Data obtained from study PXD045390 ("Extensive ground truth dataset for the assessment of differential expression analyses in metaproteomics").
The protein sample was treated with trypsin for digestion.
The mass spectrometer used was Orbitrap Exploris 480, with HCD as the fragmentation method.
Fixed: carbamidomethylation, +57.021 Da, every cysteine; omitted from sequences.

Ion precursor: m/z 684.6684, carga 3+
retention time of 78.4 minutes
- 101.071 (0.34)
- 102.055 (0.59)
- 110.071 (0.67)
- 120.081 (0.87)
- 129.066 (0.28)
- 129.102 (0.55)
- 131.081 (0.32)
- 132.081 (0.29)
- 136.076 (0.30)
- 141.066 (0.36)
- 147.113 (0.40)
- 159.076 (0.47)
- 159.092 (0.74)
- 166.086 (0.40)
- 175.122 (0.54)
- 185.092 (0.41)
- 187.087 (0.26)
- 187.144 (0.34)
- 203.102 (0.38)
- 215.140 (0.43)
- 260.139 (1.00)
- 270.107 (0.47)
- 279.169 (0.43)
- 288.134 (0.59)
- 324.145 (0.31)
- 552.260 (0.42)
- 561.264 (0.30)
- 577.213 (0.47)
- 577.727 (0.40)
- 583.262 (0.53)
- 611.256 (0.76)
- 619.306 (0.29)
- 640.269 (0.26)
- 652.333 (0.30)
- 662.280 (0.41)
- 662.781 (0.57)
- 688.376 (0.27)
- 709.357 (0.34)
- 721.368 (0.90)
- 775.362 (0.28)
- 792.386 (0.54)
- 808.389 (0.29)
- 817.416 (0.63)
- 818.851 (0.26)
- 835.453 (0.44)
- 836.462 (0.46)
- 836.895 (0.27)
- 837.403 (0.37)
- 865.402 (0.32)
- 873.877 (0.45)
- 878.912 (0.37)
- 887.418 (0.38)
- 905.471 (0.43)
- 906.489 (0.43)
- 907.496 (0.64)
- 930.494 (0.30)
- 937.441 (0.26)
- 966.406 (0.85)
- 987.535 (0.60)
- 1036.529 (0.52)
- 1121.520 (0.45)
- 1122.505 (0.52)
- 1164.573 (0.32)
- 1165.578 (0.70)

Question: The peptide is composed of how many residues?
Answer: Length: 19 residues.

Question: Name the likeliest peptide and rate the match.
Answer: GTEWHPGSNVGLGKDHTIF
Estimated confidence: 99%

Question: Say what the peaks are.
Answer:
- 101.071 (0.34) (n/a)
- 102.055 (0.59) (E immonium)
- 110.071 (0.67) (H immonium)
- 120.081 (0.87) (F immonium)
- 129.066 (0.28) (n/a)
- 129.102 (0.55) (n/a)
- 131.081 (0.32) (a2)
- 132.081 (0.29) (n/a)
- 136.076 (0.30) (n/a)
- 141.066 (0.36) (b2-H2O)
- 147.113 (0.40) (n/a)
- 159.076 (0.47) (b2)
- 159.092 (0.74) (W immonium)
- 166.086 (0.40) (y1)
- 175.122 (0.54) (n/a)
- 185.092 (0.41) (n/a)
- 187.087 (0.26) (n/a)
- 187.144 (0.34) (n/a)
- 203.102 (0.38) (n/a)
- 215.140 (0.43) (n/a)
- 260.139 (1.00) (n/a)
- 270.107 (0.47) (b3-H2O)
- 279.169 (0.43) (y2)
- 288.134 (0.59) (n/a)
- 324.145 (0.31) (n/a)
- 552.260 (0.42) (n/a)
- 561.264 (0.30) (n/a)
- 577.213 (0.47) (n/a)
- 577.727 (0.40) (n/a)
- 583.262 (0.53) (a5)
- 611.256 (0.76) (b5)
- 619.306 (0.29) (n/a)
- 640.269 (0.26) (n/a)
- 652.333 (0.30) (n/a)
- 662.280 (0.41) (n/a)
- 662.781 (0.57) (n/a)
- 688.376 (0.27) (n/a)
- 709.357 (0.34) (n/a)
- 721.368 (0.90) (y14 2+)
- 775.362 (0.28) (n/a)
- 792.386 (0.54) (n/a)
- 808.389 (0.29) (n/a)
- 817.416 (0.63) (y7)
- 818.851 (0.26) (n/a)
- 835.453 (0.44) (n/a)
- 836.462 (0.46) (n/a)
- 836.895 (0.27) (b16 2+)
- 837.403 (0.37) (b16 2+ iso1)
- 865.402 (0.32) (n/a)
- 873.877 (0.45) (n/a)
- 878.912 (0.37) (b17-NH3 2+)
- 887.418 (0.38) (b17 2+)
- 905.471 (0.43) (n/a)
- 906.489 (0.43) (n/a)
- 907.496 (0.64) (n/a)
- 930.494 (0.30) (y8)
- 937.441 (0.26) (n/a)
- 966.406 (0.85) (b9)
- 987.535 (0.60) (n/a)
- 1036.529 (0.52) (n/a)
- 1121.520 (0.45) (n/a)
- 1122.505 (0.52) (b11)
- 1164.573 (0.32) (n/a)
- 1165.578 (0.70) (n/a)

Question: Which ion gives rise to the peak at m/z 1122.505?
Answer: m/z 1122.505 is identified as b11, representing the first 11 residues (GTEWHPGSNVG), charge 1+.

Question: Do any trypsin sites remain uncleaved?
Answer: Cleavage did not occur after K14; the total is 1.